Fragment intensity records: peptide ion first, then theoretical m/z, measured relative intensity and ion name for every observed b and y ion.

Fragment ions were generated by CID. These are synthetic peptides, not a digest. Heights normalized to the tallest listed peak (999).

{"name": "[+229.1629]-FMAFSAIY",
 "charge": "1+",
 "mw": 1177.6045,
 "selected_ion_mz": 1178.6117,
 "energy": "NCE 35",
 "peak_list": [[377.239,20,"b1"],[508.279,70,"b2"],[579.316,100,"b3"],[726.385,140,"b4"],[813.417,210,"b5"],[884.454,549,"b6"],[997.538,999,"b7"]]}

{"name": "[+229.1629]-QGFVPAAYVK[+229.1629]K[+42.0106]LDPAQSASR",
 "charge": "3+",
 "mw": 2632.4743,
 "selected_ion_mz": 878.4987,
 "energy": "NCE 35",
 "peak_list": [[358.229,20,"b1"],[415.250,10,"b2"],[562.319,50,"b3"],[619.316,20,"y6"],[661.387,80,"b4"],[716.369,579,"y7"],[736.425,20,"y11(2+)"],[760.456,40,"b10(2+)"],[785.959,10,"y12(2+)"],[829.477,10,"b6"],[831.396,30,"y8"],[845.508,100,"b11(2+)"],[900.514,10,"b7"],[902.050,40,"b12(2+)"],[944.480,20,"y9"],[959.564,999,"b13(2+)"],[987.055,70,"y16(2+)"],[1036.589,10,"y17(2+)"],[1107.638,10,"b16(2+)"],[1114.585,20,"y10"],[1138.634,40,"y19(2+)"],[1230.189,20,"b19(2+)"]]}

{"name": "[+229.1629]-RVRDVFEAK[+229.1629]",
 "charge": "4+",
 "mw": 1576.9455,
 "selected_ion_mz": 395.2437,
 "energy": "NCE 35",
 "peak_list": [[214.485,30,"b3(3+)"],[224.160,30,"y2(2+)"],[252.827,639,"b4(3+)"],[285.850,90,"b5(3+)"],[321.224,30,"b3(2+)"],[334.873,190,"b6(3+)"],[362.216,20,"y4(2+)"],[365.212,20,"y7(3+)"],[376.276,490,"y1"],[377.887,999,"b7(3+)"],[386.271,160,"b1"],[401.566,70,"b8(3+)"],[428.272,60,"b5(2+)"],[447.313,360,"y2"],[469.263,20,"y6(2+)"],[485.340,110,"b2"],[501.806,100,"b6(2+)"],[566.327,190,"b7(2+)"],[576.355,80,"y3"],[601.846,30,"b8(2+)"],[723.424,20,"y4"],[822.492,60,"y5"]]}

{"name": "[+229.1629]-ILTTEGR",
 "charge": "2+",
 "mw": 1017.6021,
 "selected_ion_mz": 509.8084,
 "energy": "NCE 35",
 "peak_list": [[175.119,110,"y1"],[232.140,749,"y2"],[343.254,270,"b1"],[361.183,20,"y3"],[456.338,190,"b2"],[462.231,60,"y4"],[557.386,120,"b3"],[563.278,150,"y5"],[658.434,170,"b4"],[676.362,460,"y6"],[787.476,999,"b5"],[844.498,240,"b6"]]}

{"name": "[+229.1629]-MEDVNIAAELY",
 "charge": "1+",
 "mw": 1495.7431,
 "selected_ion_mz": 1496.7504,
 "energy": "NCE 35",
 "peak_list": [[490.253,40,"b2"],[605.280,300,"b3"],[704.349,140,"b4"],[818.392,410,"b5"],[931.476,519,"b6"],[1002.513,539,"b7"],[1073.550,460,"b8"],[1202.592,999,"b9"],[1315.677,959,"b10"]]}

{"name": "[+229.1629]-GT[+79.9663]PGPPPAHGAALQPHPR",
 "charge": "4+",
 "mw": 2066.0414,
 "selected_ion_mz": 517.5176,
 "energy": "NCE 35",
 "peak_list": [[175.119,40,"y1"],[253.645,120,"y4(2+)"],[272.172,110,"y2"],[273.493,60,"y7(3+)"],[287.192,20,"b1"],[297.172,20,"y8(3+)"],[316.179,10,"y9(3+)"],[361.865,50,"y10(3+)"],[374.217,30,"y6(2+)"],[385.544,30,"y11(3+)"],[409.231,70,"y3"],[417.895,40,"y12(3+)"],[445.254,30,"y8(2+)"],[450.246,180,"y13(3+)"],[468.206,490,"b2"],[473.764,60,"y9(2+)"],[482.597,929,"y14(3+)"],[501.604,999,"y15(3+)"],[506.283,979,"y4"],[533.955,849,"y16(3+)"],[542.294,120,"y10(2+)"],[561.271,70,"b9(2+)"],[565.258,60,"b3"],[577.812,80,"y11(2+)"],[589.781,120,"b10(2+)"],[594.293,70,"y17(3+)"],[599.300,170,"b16(3+)"],[622.280,599,"b4"],[625.300,70,"b11(2+)"],[626.339,350,"y12(2+)"],[631.651,60,"b17(3+)"],[634.342,100,"y5"],[660.819,559,"b12(2+)"],[674.865,979,"y13(2+)"],[717.361,290,"b13(2+)"],[719.333,70,"b5"],[723.392,609,"y14(2+)"],[747.426,30,"y6"],[751.902,90,"y15(2+)"],[781.390,180,"b14(2+)"],[818.463,20,"y7"],[946.522,20,"y9"],[984.475,20,"b8"]]}

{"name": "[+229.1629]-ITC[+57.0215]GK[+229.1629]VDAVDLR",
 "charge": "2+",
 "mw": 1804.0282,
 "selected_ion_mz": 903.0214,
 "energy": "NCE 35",
 "peak_list": [[288.203,450,"y2"],[343.254,50,"b1"],[403.230,20,"y3"],[444.302,30,"b2"],[559.344,50,"b6(2+)"],[573.336,480,"y5"],[604.333,30,"b3"],[616.857,60,"b7(2+)"],[652.376,20,"b8(2+)"],[661.354,30,"b4"],[681.374,10,"y10(2+)"],[688.362,40,"y6"],[701.910,10,"b9(2+)"],[731.898,80,"y11(2+)"],[759.424,130,"b10(2+)"],[787.431,20,"y7"],[815.966,130,"b11(2+)"],[1018.612,40,"b5"],[1117.680,60,"b6"],[1201.710,20,"y9"],[1232.707,579,"b7"],[1303.744,20,"b8"],[1361.741,30,"y10"],[1462.789,80,"y11"],[1517.840,999,"b10"],[1630.924,40,"b11"]]}